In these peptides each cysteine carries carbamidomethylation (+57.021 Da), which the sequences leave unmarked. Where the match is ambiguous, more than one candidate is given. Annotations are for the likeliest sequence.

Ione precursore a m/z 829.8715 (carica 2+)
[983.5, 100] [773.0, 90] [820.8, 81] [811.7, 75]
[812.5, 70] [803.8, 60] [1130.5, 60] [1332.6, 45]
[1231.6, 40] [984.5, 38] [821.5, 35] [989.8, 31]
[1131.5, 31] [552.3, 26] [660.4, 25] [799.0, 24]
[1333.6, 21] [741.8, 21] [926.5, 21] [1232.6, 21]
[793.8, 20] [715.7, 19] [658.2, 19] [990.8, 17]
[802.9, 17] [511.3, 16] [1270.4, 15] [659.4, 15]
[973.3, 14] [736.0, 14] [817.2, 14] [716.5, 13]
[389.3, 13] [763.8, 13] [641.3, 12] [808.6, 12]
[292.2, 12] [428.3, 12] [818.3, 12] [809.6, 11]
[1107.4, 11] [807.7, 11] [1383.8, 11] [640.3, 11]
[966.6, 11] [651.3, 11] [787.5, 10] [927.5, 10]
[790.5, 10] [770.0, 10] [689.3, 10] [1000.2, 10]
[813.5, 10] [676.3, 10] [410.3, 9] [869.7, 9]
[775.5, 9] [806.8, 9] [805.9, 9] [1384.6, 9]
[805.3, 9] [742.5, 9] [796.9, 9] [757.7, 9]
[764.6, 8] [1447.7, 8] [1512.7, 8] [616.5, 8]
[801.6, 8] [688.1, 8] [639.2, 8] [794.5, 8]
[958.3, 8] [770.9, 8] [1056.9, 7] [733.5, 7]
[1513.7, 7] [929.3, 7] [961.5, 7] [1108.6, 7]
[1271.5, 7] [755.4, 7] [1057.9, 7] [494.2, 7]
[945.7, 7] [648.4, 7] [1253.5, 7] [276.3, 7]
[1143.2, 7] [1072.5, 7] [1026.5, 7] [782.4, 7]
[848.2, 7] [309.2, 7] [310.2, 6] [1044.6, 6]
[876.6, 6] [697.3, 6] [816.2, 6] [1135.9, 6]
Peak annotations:
276.3 y2+
389.3 y3+
552.3 y4+
651.3 y5+
926.5 y7+
983.5 y8+
1130.5 y9+
1231.6 y10+
616.5 y10++
1332.6 y11+
1447.7 y12+
773.0 y13++
428.3 b4+
676.3 b6+
733.5 b7+
848.2 b8+
1107.4 b10+
1270.4 b11+
1383.8 b12+
1512.7 b13+
794.5 y6-NH3+
309.2 b3-H2O+
410.3 b4-H2O+
511.3 b5-H2O+
1253.5 b11-NH3+
648.4 a6+
820.8 p-H2O++
927.5 y7+ iso1
984.5 y8+ iso1
1108.6 b10+ iso1
1131.5 y9+ iso1
1232.6 y10+ iso1
1271.5 b11+ iso1
1333.6 y11+ iso1
1384.6 b12+ iso1
1513.7 b13+ iso1
Top hit: NPDTTFGDCVYIEK
Confidence: near certain, 99%
Modifications: only the fixed ones; Elemental formula: C72H107N17O26S; Calculated monoisotopic mass: 1657.7294 Da; Backbone bonds with an ion: 13 of 13; Observed mass: 1657.728 Da

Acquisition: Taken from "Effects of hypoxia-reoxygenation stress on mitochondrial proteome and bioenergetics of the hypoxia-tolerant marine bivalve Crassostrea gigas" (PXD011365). The sample originates from Magallana gigas. Recorded for this sample: material: gill mitochondria; extract: phosphoprotein-enriched mitochondrial proteins. The proteins underwent trypsin digestion. MS2 resolution: low (0.5 m/z tolerance).